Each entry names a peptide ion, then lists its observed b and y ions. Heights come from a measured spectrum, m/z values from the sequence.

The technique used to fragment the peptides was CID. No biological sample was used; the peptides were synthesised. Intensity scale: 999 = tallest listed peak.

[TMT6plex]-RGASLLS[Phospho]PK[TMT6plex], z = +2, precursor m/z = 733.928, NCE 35
mz[301.185] = 10 b4++
mz[376.276] = 410 y1
mz[377.209] = 110 y4++
mz[386.271] = 90 b1
mz[414.269] = 10 b6++
mz[443.293] = 10 b2
mz[473.328] = 999 y2
mz[497.768] = 20 b7++
mz[514.330] = 40 b3
mz[546.294] = 240 b8++
mz[601.362] = 40 b4
mz[640.327] = 160 y3
mz[714.446] = 110 b5
mz[753.411] = 20 y4
mz[827.530] = 110 b6
mz[866.495] = 20 y5
mz[953.527] = 20 y6
mz[994.528] = 60 b7
mz[1024.564] = 10 y7
mz[1081.586] = 50 y8
mz[1091.581] = 40 b8

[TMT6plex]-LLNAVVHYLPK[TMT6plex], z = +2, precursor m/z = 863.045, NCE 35
mz[343.254] = 70 b1
mz[376.276] = 170 y1
mz[456.338] = 80 b2
mz[473.328] = 999 y2
mz[488.811] = 50 b7++
mz[542.839] = 10 y7++
mz[570.381] = 160 b3
mz[586.413] = 230 y3
mz[626.884] = 20 b9++
mz[635.379] = 20 y9++
mz[641.418] = 250 b4
mz[691.922] = 40 y10++
mz[740.487] = 470 b5
mz[749.476] = 260 y4
mz[839.555] = 500 b6
mz[886.535] = 310 y5
mz[976.614] = 290 b7
mz[985.603] = 240 y6
mz[1084.672] = 90 y7
mz[1139.677] = 340 b8
mz[1155.709] = 50 y8
mz[1252.761] = 509 b9
mz[1269.752] = 70 y9
mz[1349.814] = 10 b10
mz[1382.836] = 50 y10

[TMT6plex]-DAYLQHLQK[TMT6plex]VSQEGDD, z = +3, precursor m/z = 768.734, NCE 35
mz[345.197] = 136 b1
mz[416.234] = 68 b2
mz[435.136] = 68 y4
mz[479.253] = 431 b6++
mz[535.795] = 272 b7++
mz[553.780] = 23 y8++
mz[563.194] = 45 y5
mz[579.298] = 227 b3
mz[599.825] = 318 b8++
mz[617.809] = 568 y9++
mz[650.226] = 136 y6
mz[674.351] = 91 y10++
mz[692.382] = 363 b4
mz[742.881] = 363 y11++
mz[749.295] = 182 y7
mz[778.453] = 659 b9++
mz[820.440] = 999 b5
mz[827.988] = 931 b10++
mz[863.452] = 68 y13++
mz[871.504] = 295 b11++
mz[935.533] = 159 b12++
mz[944.984] = 23 y14++
mz[957.499] = 136 b6
mz[980.502] = 68 y15++
mz[1000.054] = 45 b13++
mz[1028.565] = 45 b14++
mz[1070.583] = 45 b7
mz[1106.553] = 250 y8
mz[1198.642] = 68 b8
mz[1234.611] = 227 y9
mz[1347.695] = 136 y10
mz[1484.754] = 23 y11

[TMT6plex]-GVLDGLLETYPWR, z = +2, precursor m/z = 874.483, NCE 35
mz[287.192] = 50 b1
mz[386.260] = 120 b2
mz[458.251] = 70 y3
mz[499.344] = 100 b3
mz[614.371] = 809 b4
mz[621.314] = 60 y4
mz[671.393] = 70 b5
mz[722.362] = 310 y5
mz[784.477] = 180 b6
mz[851.405] = 60 y6
mz[897.561] = 110 b7
mz[964.489] = 90 y7
mz[1026.603] = 260 b8
mz[1077.573] = 30 y8
mz[1127.651] = 90 b9
mz[1134.594] = 999 y9
mz[1249.621] = 130 y10
mz[1290.714] = 80 b10
mz[1362.705] = 120 y11
mz[1461.774] = 20 y12
mz[1573.846] = 30 b12

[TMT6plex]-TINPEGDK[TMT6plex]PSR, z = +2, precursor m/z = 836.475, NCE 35
mz[331.218] = 80 b1
mz[359.204] = 30 y3
mz[416.248] = 20 y5++
mz[444.302] = 70 b2
mz[557.806] = 40 y8++
mz[558.345] = 180 b3
mz[614.828] = 10 y9++
mz[657.377] = 40 b8++
mz[671.370] = 40 y10++
mz[716.462] = 999 y4
mz[749.419] = 70 b10++
mz[784.440] = 130 b5
mz[888.510] = 130 y6
mz[956.489] = 859 b7
mz[1017.553] = 10 y7
mz[1114.605] = 190 y8
mz[1228.648] = 100 y9
mz[1313.747] = 60 b8
mz[1341.732] = 50 y10
mz[1497.831] = 30 b10

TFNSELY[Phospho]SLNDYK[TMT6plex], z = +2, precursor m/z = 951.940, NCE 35
mz[363.166] = 20 b3
mz[376.276] = 859 y1
mz[450.198] = 40 b4
mz[539.339] = 450 y2
mz[579.241] = 60 b5
mz[606.281] = 20 y7++
mz[654.366] = 290 y3
mz[662.823] = 70 y8++
mz[692.325] = 130 b6
mz[727.344] = 30 y9++
mz[768.409] = 789 y4
mz[770.860] = 330 y10++
mz[827.882] = 310 y11++
mz[881.493] = 549 y5
mz[901.416] = 400 y12++
mz[935.355] = 639 b7
mz[968.525] = 999 y6
mz[1022.387] = 60 b8
mz[1135.471] = 140 b9
mz[1211.555] = 629 y7
mz[1249.514] = 100 b10
mz[1324.639] = 509 y8
mz[1364.541] = 220 b11
mz[1453.681] = 30 y9
mz[1527.604] = 260 b12
mz[1540.713] = 110 y10
mz[1654.756] = 20 y11

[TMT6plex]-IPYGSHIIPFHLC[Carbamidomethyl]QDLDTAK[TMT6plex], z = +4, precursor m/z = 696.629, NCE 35
mz[274.684] = 20 y3++
mz[343.254] = 50 b1
mz[376.276] = 240 y1
mz[442.745] = 330 b6++
mz[446.253] = 20 y6++
mz[447.313] = 180 y2
mz[477.248] = 20 y10+++
mz[497.949] = 80 b11+++
mz[499.287] = 260 b7++
mz[510.282] = 80 y7++
mz[526.271] = 20 y11+++
mz[535.643] = 40 b12+++
mz[548.361] = 270 y3
mz[555.829] = 290 b8++
mz[558.622] = 50 y12+++
mz[588.987] = 130 b13+++
mz[590.297] = 80 y8++
mz[596.317] = 40 y13+++
mz[603.370] = 70 b3
mz[604.355] = 50 b9++
mz[631.673] = 130 b14+++
mz[634.012] = 50 y14+++
mz[646.840] = 110 y9++
mz[660.392] = 110 b4
mz[663.387] = 360 y4
mz[670.015] = 999 b15+++
mz[677.890] = 100 b10++
mz[679.698] = 170 y15+++
mz[707.710] = 60 b16+++
mz[708.708] = 130 y16+++
mz[715.369] = 60 y10++
mz[727.716] = 40 y17+++
mz[746.419] = 699 b11++
mz[747.424] = 230 b5
mz[776.472] = 120 y5
mz[779.735] = 150 b18+++
mz[782.070] = 30 y18+++
mz[788.903] = 70 y11++
mz[802.961] = 150 b12++
mz[814.421] = 50 y19+++
mz[837.430] = 330 y12++
mz[882.977] = 40 b13++
mz[884.483] = 150 b6
mz[891.498] = 90 y6
mz[893.972] = 320 y13++
mz[947.006] = 20 b14++
mz[950.514] = 130 y14++
mz[997.567] = 10 b7
mz[1004.519] = 80 b15++
mz[1019.043] = 20 y15++
mz[1019.557] = 40 y7
mz[1061.061] = 30 b16++
mz[1062.559] = 20 y16++
mz[1110.651] = 50 b8
mz[1118.575] = 30 b17++
mz[1179.588] = 40 y8
mz[1207.704] = 10 b9
mz[1292.672] = 10 y9

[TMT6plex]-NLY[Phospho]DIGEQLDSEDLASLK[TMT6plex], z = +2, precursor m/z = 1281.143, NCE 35
mz[376.276] = 330 y1
mz[457.297] = 140 b2
mz[489.360] = 220 y2
mz[576.392] = 220 y3
mz[603.824] = 90 y9++
mz[647.429] = 190 y4
mz[660.366] = 20 y10++
mz[700.327] = 340 b3
mz[724.396] = 70 y11++
mz[760.513] = 430 y5
mz[788.917] = 100 y12++
mz[815.354] = 689 b4
mz[817.428] = 170 y13++
mz[875.540] = 160 y6
mz[928.438] = 400 b5
mz[931.483] = 70 y15++
mz[985.459] = 120 b6
mz[1004.583] = 150 y7
mz[1052.998] = 120 y16++
mz[1091.615] = 999 y8
mz[1109.540] = 170 y17++
mz[1114.502] = 390 b7
mz[1206.641] = 769 y9
mz[1242.561] = 719 b8
mz[1319.726] = 330 y10
mz[1355.645] = 310 b9
mz[1447.784] = 180 y11
mz[1470.672] = 749 b10
mz[1557.703] = 80 b11
mz[1576.827] = 140 y12
mz[1633.848] = 380 y13
mz[1686.746] = 100 b12
mz[1746.932] = 450 y14
mz[1801.773] = 330 b13
mz[1861.959] = 60 y15
mz[1914.857] = 120 b14
mz[1985.894] = 110 b15

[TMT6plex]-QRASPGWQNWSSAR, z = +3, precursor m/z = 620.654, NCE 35
mz[175.119] = 43 y1
mz[246.156] = 43 y2
mz[257.669] = 101 b2++
mz[293.187] = 43 b3++
mz[303.653] = 29 y5++
mz[333.188] = 101 y3
mz[336.703] = 159 b4++
mz[358.229] = 101 b1
mz[360.675] = 43 y6++
mz[385.230] = 58 b5++
mz[413.740] = 174 b6++
mz[420.220] = 376 y4
mz[424.704] = 29 y7++
mz[506.780] = 333 b7++
mz[514.330] = 145 b2
mz[517.744] = 101 y8++
mz[546.255] = 101 y9++
mz[570.809] = 521 b8++
mz[585.367] = 188 b3
mz[594.781] = 666 y10++
mz[606.299] = 739 y5
mz[627.831] = 434 b9++
mz[638.297] = 58 y11++
mz[672.399] = 188 b4
mz[673.815] = 87 y12++
mz[720.342] = 999 y6
mz[751.866] = 246 y13++
mz[764.386] = 348 b11++
mz[769.452] = 362 b5
mz[807.902] = 565 b12++
mz[826.473] = 188 b6
mz[843.421] = 680 b13++
mz[848.401] = 449 y7
mz[1012.553] = 116 b7
mz[1034.480] = 58 y8
mz[1091.502] = 72 y9
mz[1140.611] = 43 b8
mz[1188.554] = 116 y10
mz[1254.654] = 29 b9
mz[1275.587] = 43 y11
mz[1346.624] = 29 y12